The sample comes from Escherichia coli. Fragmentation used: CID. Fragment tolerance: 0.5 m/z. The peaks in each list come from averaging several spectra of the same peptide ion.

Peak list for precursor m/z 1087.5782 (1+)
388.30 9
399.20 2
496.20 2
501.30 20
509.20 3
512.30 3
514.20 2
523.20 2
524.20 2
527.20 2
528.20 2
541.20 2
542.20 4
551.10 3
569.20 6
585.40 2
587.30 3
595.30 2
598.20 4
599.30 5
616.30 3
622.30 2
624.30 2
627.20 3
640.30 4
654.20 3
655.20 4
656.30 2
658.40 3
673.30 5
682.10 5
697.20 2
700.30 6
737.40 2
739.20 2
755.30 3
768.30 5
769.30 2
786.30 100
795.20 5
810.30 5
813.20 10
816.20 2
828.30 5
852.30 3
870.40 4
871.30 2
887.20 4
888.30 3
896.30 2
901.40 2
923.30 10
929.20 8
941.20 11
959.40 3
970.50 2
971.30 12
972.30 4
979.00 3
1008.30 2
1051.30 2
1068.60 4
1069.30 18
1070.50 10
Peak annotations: 388.30 [y4], 501.30 [y5], 786.30 [y8], 813.20 [b7], 941.20 [b9], 923.30 [b9-H2O]
Top candidate: WDLGDILGAK (99%)
PTMs: none | Formula: C50H78N12O15 | Calculated mass: 1086.5710 Da | Share of listed intensity explained: 42% | Organism: Escherichia coli | Order taken from the database: W1-D2, L3-D5, G8-A9